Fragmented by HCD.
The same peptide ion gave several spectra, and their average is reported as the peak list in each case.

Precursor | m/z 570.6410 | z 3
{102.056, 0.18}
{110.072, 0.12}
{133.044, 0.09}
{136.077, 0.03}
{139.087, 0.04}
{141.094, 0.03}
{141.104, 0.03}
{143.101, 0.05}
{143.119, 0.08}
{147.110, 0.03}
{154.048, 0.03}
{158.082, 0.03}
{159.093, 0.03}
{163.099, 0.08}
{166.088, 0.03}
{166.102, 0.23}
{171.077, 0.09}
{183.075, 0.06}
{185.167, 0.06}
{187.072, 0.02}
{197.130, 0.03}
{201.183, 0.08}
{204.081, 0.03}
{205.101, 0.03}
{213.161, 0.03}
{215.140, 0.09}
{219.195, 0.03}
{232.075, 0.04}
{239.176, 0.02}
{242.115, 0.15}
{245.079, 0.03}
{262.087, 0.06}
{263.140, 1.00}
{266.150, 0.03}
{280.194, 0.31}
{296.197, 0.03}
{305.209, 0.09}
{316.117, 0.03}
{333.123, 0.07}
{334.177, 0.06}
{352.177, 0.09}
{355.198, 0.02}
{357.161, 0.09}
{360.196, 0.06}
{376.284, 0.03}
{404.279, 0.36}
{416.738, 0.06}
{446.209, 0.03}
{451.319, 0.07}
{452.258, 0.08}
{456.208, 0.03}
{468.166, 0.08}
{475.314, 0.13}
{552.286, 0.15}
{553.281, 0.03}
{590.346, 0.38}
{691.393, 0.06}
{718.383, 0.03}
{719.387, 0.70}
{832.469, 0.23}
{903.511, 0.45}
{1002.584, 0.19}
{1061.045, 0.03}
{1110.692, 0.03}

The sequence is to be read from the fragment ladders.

Neutral precursor mass: 1708.901 Da, from m/z 570.6410 at charge 3+.

From a start of water plus a proton (19.018), the y ions read from the C-terminal end:
y1 166.088: +147.070 = F
y2 263.140: +97.052 = P
y3 334.177: +71.037 = A
Last y ion to MH+: 1375.73 = a gap that this step does not resolve

b series read N-terminus first; origin at a proton (1.007):
b1 404.279: +403.272 = V with the terminal +304.21
b2 475.314: +71.035 = A
b3 590.346: +115.032 = D
b4 719.387: +129.041 = E
b5 832.469: +113.082 = L/I
b6 903.511: +71.042 = A
b7 1002.584: +99.073 = V

Across the two ladders, b 1002.584 to the complement of y 334.177: 374.15 = a gap that this step does not resolve

Partial sequence: [+304.2054]-VADELAV[374.15 Da]APF. L = Leu or Ile.

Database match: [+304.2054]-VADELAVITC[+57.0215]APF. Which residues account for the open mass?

ITC[+57.0215] weighs 374.162, for the gap of 374.15.
Peptide mass: 1708.901 Da (calculated).

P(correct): 99%
What each peak is: 166.088 = y1, 263.140 = y2, 334.177 = y3, 404.279 = b1, 475.314 = b2, 590.346 = b3, 719.387 = b4, 832.469 = b5, 903.511 = b6, 1002.584 = b7, 376.284 = a1, 691.393 = a4, 185.167 = VI-CO internal, 187.072 = AD internal, 197.130 = IT-H2O internal, 204.081 = C[+57.0215]A-CO internal, 213.161 = VI internal, 215.140 = IT internal, 232.075 = C[+57.0215]A internal, 245.079 = DE internal, 262.087 = TC[+57.0215] internal, 316.117 = ADE internal, 333.123 = TC[+57.0215]A internal, 446.209 = ITC[+57.0215]A internal, 102.056 = immonium E, 133.044 = immonium C(cam), 305.209 = intact tag